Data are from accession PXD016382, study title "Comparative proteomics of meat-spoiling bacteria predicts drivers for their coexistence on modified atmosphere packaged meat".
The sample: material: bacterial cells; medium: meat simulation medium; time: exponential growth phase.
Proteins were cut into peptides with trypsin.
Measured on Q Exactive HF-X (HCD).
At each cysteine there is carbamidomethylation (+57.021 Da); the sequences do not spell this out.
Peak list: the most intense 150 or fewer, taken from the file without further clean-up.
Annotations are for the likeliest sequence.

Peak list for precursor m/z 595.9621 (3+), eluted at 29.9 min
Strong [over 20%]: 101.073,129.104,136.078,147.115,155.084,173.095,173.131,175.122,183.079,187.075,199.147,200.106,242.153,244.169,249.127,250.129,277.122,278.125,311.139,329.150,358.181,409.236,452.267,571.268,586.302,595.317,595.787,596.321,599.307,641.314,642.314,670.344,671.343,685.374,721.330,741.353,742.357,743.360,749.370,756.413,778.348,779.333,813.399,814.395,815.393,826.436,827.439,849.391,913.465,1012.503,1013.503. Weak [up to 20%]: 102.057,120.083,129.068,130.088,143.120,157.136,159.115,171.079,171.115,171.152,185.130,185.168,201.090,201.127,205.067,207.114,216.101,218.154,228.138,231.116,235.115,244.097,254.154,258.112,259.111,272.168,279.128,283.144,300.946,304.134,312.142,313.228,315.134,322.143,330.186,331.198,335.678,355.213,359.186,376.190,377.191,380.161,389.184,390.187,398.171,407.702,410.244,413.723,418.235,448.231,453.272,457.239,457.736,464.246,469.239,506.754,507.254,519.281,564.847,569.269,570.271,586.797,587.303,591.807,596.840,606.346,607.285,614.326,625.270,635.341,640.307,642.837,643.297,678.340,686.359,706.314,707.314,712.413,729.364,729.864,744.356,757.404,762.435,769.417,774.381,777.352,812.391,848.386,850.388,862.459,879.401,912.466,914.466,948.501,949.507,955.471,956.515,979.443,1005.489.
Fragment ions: 101.073 = imm(Q), 102.057 = a1, 129.104 = y1-H2O, 130.088 = y1-NH3, 147.115 = y1, 173.095 = a2, 183.079 = b2-H2O, 201.090 = b2, 201.127 = y2-NH3, 218.154 = y2, 228.138 = int(GIG), 244.097 = int(GEG), 311.139 = b3-H2O, 312.142 = b3-H2O isotope, 329.150 = b3, 335.678 = y6²⁺, 355.213 = y3, 398.171 = b4-H2O, 413.723 = y8²⁺, 452.267 = y4, 453.272 = y4 isotope, 469.239 = y9-H2O²⁺, 506.754 = y10²⁺, 507.254 = y10²⁺ isotope, 591.807 = y12²⁺, 599.307 = y5, 606.346 = y6-CH4SO, 670.344 = y6, 671.343 = y6 isotope, 729.364 = y15²⁺, 729.864 = y15²⁺ isotope, 762.435 = y8-CH4SO, 769.417 = y7, 774.381 = b8, 826.436 = y8, 827.439 = y8 isotope, 948.501 = y10-CH4SO, 949.507 = y10-CH4SO isotope, 955.471 = y9, 1012.503 = y10, 1013.503 = y10 isotope
ID: EAQSSTGIGEGVAM[Oxidation]PHAK, probability 0.99
Mods: oxidation on M14
Elemental formula: C73H120N22O28S
Calculated monoisotopic mass: 1784.8363 Da
Precursor mass error: +15.7 ppm
Measured neutral mass: 1784.864 Da